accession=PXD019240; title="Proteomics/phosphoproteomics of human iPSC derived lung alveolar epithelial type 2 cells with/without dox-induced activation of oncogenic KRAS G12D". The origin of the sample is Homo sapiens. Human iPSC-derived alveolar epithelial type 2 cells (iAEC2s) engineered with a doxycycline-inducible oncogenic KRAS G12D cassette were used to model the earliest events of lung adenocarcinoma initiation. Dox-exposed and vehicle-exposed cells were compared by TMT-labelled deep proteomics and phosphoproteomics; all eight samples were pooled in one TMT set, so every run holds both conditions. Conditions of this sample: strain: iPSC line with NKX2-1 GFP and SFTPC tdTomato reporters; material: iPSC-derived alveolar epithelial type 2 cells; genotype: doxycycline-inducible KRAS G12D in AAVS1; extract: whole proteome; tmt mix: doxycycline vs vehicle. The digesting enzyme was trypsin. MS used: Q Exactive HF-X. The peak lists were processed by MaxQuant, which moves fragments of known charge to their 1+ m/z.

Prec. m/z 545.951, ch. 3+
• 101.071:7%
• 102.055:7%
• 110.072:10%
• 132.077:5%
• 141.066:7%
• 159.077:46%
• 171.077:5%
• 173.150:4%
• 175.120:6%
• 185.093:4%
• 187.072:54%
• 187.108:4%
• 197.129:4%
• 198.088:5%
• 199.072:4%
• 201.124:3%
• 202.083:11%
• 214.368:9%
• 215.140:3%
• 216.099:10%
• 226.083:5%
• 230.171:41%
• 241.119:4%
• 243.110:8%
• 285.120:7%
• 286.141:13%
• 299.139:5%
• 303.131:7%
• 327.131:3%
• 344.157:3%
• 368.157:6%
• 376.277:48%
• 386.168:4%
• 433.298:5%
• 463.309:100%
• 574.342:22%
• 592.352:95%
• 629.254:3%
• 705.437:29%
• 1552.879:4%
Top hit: DAVSNTTNQLESK(tmt)
Probability correct: 99%
Modified residues: a TMT 6/10/11-plex tag on K13; Chemical formula: C64[13C]4H115N18[15N]O27; Explained intensity: 83%; Cleavages seen: 6 of 12; Protein: Kinectin (KTN1, Q86UP2); Organism: Homo sapiens; Measured neutral mass: 1634.831 Da; Order not shown by the fragments: D1-A2, S4-Q9
Identified fragments: 101.07 -> Imm-Q, 102.06 -> Imm-E, 159.08 -> a2+, 187.07 -> b2+, 187.11 -> internal VS, 198.09 -> internal NT-H2O, 202.08 -> internal SN, 216.10 -> internal NT, 230.17 -> tag ion, 243.11 -> internal NQ, 285.12 -> internal SNT-H2O, 286.14 -> b3+, 303.13 -> internal SNT, 344.16 -> internal TNQ, 376.28 -> y1+, 463.31 -> y2+, 574.34 -> y3-H2O+, 592.35 -> y3+, 705.44 -> y4+